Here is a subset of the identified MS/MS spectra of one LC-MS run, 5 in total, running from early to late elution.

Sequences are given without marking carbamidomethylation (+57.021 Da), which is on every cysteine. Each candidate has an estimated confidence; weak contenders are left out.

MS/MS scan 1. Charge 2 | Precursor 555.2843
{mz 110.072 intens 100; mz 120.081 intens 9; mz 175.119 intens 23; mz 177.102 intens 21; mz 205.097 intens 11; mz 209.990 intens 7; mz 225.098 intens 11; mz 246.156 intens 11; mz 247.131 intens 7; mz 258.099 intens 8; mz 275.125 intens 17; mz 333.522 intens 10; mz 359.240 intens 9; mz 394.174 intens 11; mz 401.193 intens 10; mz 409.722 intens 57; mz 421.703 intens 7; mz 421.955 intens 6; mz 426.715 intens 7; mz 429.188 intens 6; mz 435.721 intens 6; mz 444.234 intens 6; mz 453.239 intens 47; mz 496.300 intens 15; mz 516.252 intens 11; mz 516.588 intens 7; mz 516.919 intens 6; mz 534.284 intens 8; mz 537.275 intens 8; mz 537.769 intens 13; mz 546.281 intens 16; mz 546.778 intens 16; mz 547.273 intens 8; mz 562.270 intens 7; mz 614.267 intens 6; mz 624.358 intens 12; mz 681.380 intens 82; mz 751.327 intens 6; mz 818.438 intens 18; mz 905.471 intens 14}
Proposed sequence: GFSHGQHLAR [very high, 99%]
Formula: C48H72N18O13 | Precursor error: +1.3 ppm | Protein's organism: Homo sapiens | Precursor neutral mass: 1108.554 Da | Order not shown by the fragments: G1-F2
Fragment matches: immonium H (110.07); immonium F (120.08); y1 (175.12); a2 (177.10); b2 (205.10); int SH (225.10); y2 (246.16); y3 (359.24); a4 (401.19); y7^2 (409.72); b4 (429.19); y8-H2O^2 (444.23); y8^2 (453.24); y4 (496.30); precursor-H2O^2 (546.28); precursor-H2O^2+i (546.78); b6 (614.27); y5 (624.36); y6 (681.38); b7 (751.33); y7 (818.44); y8 (905.47)

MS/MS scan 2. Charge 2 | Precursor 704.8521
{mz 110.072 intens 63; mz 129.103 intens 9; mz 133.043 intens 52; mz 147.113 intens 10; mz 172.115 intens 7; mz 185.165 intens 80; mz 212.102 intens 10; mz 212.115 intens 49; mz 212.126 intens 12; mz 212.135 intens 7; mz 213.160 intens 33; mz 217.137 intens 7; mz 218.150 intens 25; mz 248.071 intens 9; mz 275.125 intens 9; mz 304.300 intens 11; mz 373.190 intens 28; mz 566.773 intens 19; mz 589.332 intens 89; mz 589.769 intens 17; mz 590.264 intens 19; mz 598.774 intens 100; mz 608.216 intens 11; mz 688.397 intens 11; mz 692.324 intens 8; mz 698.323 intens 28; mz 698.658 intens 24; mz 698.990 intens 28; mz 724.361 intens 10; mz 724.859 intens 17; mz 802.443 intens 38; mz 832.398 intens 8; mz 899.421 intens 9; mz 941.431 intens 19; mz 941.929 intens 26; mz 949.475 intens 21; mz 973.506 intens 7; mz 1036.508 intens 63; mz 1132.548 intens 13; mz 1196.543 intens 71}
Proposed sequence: LVCSM[+15.9949]NVGNSLAK [very high, 99%]
Formula: C57H101N17O20S2 | Precursor error: +3.3 ppm | Protein's organism: Homo sapiens | Precursor neutral mass: 1407.690 Da | Order not shown by the fragments: L1-V2, G8-L11
Fragment matches: y1-H2O (129.10); immonium C(cam) (133.04); y1 (147.11); a2 (185.17); b2 (213.16); y2 (218.15); int CS (248.07); b3 (373.19); y11-CH4SO^2 (566.77); y6 (589.33); y11-H2O^2 (589.77); y11-NH3^2 (590.26); y11^2 (598.77); y7 (688.40); y8 (802.44); y9 (949.48); y10 (1036.51); y11-CH4SO (1132.55); y11 (1196.54)

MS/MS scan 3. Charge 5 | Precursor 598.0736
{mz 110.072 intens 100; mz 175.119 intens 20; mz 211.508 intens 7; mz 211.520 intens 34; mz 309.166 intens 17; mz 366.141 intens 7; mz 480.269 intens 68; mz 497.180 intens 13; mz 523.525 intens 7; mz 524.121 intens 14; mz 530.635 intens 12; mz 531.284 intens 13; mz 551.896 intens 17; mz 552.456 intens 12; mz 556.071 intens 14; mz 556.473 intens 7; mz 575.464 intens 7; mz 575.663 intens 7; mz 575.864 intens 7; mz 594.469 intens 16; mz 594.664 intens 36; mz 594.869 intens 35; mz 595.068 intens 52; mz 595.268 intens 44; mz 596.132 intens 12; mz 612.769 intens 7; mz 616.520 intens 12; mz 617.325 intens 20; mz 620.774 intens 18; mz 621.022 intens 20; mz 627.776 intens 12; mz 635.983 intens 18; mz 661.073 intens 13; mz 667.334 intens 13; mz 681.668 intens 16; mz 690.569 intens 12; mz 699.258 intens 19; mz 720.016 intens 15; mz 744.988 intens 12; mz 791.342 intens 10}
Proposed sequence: [+42.0106]-ADHMMAMNHGRFPDGTNGLHHHPAHR [high, 90%]
Formula: C125H184N46O35S3 | Precursor error: +4.1 ppm | Protein's organism: Homo sapiens | Precursor neutral mass: 2985.332 Da | Order not shown by the fragments: M5-A6, M7-N8, G10-D14, G15-N17, G18-H20, P23-H25
Fragment matches: immonium H (110.07); y1 (175.12); y5^2 (309.17); b3 (366.14); y4 (480.27); b4 (497.18); y9^2 (531.28); b14^3 (551.90); y24^5 (552.46); y25^5 (575.46); y25^5+i (575.66); y25^5+2i (575.86); precursor-H2O^5 (594.47); precursor-NH3^5 (594.66); precursor-NH3^5+i (594.87); precursor-NH3^5+2i (595.07); precursor-NH3^5+3i (595.27); y5 (617.33); y17^3 (635.98); y12^2 (667.33); y18^3 (681.67); b6 (699.26); b20^3 (744.99)

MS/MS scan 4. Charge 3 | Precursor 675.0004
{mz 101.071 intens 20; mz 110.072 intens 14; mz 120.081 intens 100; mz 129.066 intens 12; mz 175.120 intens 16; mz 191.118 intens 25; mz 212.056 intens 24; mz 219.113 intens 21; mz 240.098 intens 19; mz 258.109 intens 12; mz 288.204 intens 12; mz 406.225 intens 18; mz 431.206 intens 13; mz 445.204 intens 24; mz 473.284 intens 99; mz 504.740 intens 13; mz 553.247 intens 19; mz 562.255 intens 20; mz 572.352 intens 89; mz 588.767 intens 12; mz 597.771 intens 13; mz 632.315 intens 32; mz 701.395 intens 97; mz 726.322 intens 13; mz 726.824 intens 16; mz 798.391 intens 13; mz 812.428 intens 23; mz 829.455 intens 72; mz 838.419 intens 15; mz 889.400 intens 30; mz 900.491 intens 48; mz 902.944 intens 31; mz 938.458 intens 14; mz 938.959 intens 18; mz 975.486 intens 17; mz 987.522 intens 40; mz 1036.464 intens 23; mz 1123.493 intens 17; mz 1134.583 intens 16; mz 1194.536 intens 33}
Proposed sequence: FAERQPCFSAQEVGQLR [very high, 99%]
Formula: C87H135N27O27S | Precursor error: +2.6 ppm | Protein's organism: Homo sapiens | Precursor neutral mass: 2021.979 Da | Order not shown by the fragments: R4-Q5, P6-C7, G14-Q15
Fragment matches: immonium Q (101.07); immonium F (120.08); y1 (175.12); a2 (191.12); b2 (219.11); int QE-H2O (240.10); int QE (258.11); y2 (288.20); y7-H2O^2 (406.23); b7^2 (445.20); y4 (473.28); b9-H2O^2 (553.25); b9^2 (562.26); y5 (572.35); b10-H2O^2 (588.77); b10^2 (597.77); b5 (632.32); y6 (701.40); b12^2 (726.32); b12^2+i (726.82); y7-NH3 (812.43); y7 (829.46); y14^2 (838.42); b7 (889.40); y8 (900.49); y15^2 (902.94); y16^2 (938.46); y16^2+i (938.96); y9 (987.52); b8 (1036.46); b9 (1123.49); y10 (1134.58); b10 (1194.54)

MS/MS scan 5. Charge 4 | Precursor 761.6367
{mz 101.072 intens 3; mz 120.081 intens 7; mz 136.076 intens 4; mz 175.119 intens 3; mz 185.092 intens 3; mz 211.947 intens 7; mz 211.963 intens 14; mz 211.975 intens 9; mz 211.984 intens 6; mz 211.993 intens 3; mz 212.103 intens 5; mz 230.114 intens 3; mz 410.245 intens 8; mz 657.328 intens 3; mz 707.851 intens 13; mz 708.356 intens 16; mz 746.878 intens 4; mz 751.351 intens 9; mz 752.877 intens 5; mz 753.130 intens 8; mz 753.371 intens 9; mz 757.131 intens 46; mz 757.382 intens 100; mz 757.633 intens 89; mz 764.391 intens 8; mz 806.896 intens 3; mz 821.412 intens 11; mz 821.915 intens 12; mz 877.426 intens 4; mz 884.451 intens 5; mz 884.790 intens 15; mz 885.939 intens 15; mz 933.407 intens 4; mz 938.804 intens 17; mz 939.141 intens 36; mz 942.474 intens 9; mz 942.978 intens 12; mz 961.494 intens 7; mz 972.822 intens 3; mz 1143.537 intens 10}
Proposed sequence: QTYGNTREPLLENLTSEYDLDLFRR [high, 90%]
Formula: C133H207N37O45 | Precursor error: +4.3 ppm | Protein's organism: Homo sapiens | Precursor neutral mass: 3042.518 Da | Order not shown by the fragments: Q1-T2, G4-L10, S16-D19, L20-R24
Fragment matches: a1 (101.07); immonium F (120.08); immonium Y (136.08); y1 (175.12); b2-H2O (212.10); b2 (230.11); y6^2 (410.25); y10^2 (657.33); y11^2 (707.85); y11^2+i (708.36); precursor-H2O^4 (757.13); precursor-NH3^4 (757.38); precursor-NH3^4+i (757.63); y12^2 (764.39); b14-NH3^2 (806.90); y13^2 (821.41); y13^2+i (821.92); y14-NH3^2 (877.43); y22^3 (884.45); y14^2 (885.94); b8-NH3 (933.41); y23^3 (938.80); y23^3+i (939.14); y15^2 (942.47); y15^2+i (942.98); b10-NH3 (1143.54)

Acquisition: In terms of species, the sample is from Homo sapiens. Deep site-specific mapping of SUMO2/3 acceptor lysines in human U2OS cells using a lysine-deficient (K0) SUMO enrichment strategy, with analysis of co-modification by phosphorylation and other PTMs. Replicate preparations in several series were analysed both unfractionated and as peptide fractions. Recorded for this sample: strain: U2OS; material: cells; method: Q Exactive HF; fraction: F5. Proteolytic enzyme: trypsin. How were the ions fragmented? By HCD.